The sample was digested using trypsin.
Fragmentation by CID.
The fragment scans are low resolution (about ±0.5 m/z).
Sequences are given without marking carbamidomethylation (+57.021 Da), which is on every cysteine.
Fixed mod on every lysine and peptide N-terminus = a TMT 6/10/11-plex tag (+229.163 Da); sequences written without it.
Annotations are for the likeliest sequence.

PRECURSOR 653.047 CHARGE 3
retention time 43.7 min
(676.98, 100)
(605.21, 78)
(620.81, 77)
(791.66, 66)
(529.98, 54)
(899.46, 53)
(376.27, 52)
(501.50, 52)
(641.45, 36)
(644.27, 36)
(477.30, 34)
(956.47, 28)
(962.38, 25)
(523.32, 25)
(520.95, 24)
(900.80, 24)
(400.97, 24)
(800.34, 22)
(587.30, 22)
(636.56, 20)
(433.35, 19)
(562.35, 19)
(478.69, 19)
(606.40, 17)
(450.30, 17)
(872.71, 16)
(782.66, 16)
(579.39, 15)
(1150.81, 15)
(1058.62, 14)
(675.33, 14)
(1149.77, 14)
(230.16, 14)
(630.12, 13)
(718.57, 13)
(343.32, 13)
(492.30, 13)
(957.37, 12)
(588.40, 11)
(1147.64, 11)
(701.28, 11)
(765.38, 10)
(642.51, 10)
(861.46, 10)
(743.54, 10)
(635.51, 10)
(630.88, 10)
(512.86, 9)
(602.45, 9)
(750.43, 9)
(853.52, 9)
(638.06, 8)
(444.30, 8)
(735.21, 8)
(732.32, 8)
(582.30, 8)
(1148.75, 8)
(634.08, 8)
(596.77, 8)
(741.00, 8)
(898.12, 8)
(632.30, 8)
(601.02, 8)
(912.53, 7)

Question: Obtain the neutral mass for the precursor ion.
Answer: That works out to 1956.119 Da: (m/z − 1.00728) × 3.

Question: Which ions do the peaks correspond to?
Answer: 376.27 = y1 +K, 477.30 = y2 +T, 605.21 = y3 +Q, 501.50 = y6^2+ +PWI, 1058.62 = y7 +G, 529.98 = y7^2+, 579.39 = y8^2+ +V, 587.30 = b4, 701.28 = b5 +N, 800.34 = b6 +V, 899.46 = b7 +V, 450.30 = b7^2+, 956.47 = b8 +G, 478.69 = b8^2+, 620.81 = b10^2+ +PW, 676.98 = b11^2+ +I, 741.00 = b12^2+ +Q, 791.66 = b13^2+ +T, 520.95 = y7-18^2+, 606.40 = y3 iso1, 957.37 = b8 iso1

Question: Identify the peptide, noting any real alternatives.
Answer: ASQANVVGPWIQTK
Probability: 99%

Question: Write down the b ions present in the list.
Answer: b4, b5, b6, b7, b8, b10, b11, b12 and b13.